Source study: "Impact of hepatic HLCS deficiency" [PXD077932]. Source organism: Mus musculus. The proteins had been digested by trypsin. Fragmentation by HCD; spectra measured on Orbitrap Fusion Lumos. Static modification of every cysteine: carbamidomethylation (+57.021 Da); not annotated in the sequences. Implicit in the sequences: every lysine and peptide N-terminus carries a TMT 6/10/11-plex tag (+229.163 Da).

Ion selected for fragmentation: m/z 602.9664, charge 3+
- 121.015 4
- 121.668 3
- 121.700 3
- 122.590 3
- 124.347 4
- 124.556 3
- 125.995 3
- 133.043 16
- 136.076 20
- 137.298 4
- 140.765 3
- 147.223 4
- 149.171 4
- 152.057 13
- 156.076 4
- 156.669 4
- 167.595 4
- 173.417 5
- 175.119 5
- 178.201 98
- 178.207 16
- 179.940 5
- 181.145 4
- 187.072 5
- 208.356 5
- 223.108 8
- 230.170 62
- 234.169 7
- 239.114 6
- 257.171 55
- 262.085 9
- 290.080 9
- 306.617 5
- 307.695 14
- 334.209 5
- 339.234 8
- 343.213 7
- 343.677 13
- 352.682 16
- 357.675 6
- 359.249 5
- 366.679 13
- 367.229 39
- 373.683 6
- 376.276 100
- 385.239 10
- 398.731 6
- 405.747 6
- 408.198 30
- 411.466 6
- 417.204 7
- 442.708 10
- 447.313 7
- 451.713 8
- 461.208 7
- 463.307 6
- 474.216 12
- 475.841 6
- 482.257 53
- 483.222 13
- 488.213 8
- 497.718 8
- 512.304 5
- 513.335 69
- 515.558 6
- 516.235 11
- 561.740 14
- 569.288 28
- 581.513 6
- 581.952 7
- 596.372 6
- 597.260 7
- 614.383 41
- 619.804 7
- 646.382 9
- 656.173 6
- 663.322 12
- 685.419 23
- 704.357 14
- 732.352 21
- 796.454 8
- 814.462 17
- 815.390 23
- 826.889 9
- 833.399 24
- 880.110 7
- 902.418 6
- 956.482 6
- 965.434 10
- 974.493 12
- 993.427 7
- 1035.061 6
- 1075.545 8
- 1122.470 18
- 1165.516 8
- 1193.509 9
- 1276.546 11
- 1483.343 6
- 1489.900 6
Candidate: HN(+0.98)SYTCEATHK
Match probability: 0.99
Alternatives: n/a
PTMs: deamidation on N2
Molecular formula: C71[13C]8H121N19[15N]2O25S
Error: +0.1 ppm
Bonds covered: 10 of 10
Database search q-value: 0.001
Stretches of unproven order: none
What each peak is: 133.04 is imm. C(cam); 136.08 is imm. Y; 230.17 is tag ion; 239.11 is int. TH; 257.17 is y2^2; 262.09 is int. TC; 290.08 is int. CE; 307.70 is y3^2; 334.21 is y4-18^2; 339.23 is a1; 343.21 is y4^2; 357.68 is b4-18^2; 359.25 is y1-17; 366.68 is b4^2; 367.23 is b1; 376.28 is y1; 398.73 is y5-18^2; 408.20 is b5-18^2; 417.20 is b5^2; 482.26 is b2; 488.21 is b6-18^2; 513.34 is y2; 561.74 is b7^2; 569.29 is b3; 596.37 is y3-18; 597.26 is b8^2; 614.38 is y3; 619.80 is y8^2; 663.32 is y9^2; 685.42 is y4; 704.36 is a4; 732.35 is b4; 796.45 is y5-18; 814.46 is y5; 815.39 is b5-18; 833.40 is b5; 956.48 is y6-18; 965.43 is a6; 974.49 is y6; 993.43 is b6; 1075.55 is y7; 1122.47 is b7; 1165.52 is a8; 1193.51 is b8; 1276.55 is b9-18